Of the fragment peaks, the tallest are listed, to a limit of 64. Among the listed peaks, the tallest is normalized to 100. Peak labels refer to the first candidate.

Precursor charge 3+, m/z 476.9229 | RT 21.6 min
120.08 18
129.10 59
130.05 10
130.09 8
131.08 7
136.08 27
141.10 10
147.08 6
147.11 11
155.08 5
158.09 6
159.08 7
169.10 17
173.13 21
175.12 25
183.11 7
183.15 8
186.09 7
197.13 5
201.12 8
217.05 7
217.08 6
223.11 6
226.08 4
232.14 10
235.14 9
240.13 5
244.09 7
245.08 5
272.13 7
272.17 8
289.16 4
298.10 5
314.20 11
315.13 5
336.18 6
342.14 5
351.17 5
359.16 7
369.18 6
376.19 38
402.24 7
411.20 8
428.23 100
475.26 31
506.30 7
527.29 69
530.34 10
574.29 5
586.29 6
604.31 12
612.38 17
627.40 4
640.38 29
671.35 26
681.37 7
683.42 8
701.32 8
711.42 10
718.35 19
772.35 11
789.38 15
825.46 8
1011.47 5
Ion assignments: y1-NH3 (158.09), y1 (175.12), internal-AN (186.09), internal-NE-H2O (226.08), internal-NE (244.09), y2-NH3 (272.13), y2 (289.16), internal-ANE (315.13), y6-NH3^2 (351.17), y3-NH3 (359.16), y3 (376.19), b4-NH3 (411.20), b4 (428.23), y4 (475.26), b5 (527.29), y5-H2O (586.29), y5 (604.31), a6 (612.38), b6 (640.38), a7 (683.42), y6-NH3 (701.32), b7 (711.42), y6 (718.35), y7-NH3 (772.35), y7 (789.38), b8 (825.46)
Shortlist:
1) RGVDVIANEVSNR	0.99
Calculated monoisotopic mass: 1427.7481 Da | Explained intensity: 54% | Backbone bonds with an ion: 9 of 12 | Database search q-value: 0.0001

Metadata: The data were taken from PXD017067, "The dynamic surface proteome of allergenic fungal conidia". Conditions of this sample: organism: Alternaria alternata; material: resting conidia. Proteins were proteolysed with trypsin. MS/MS acquired on Q Exactive.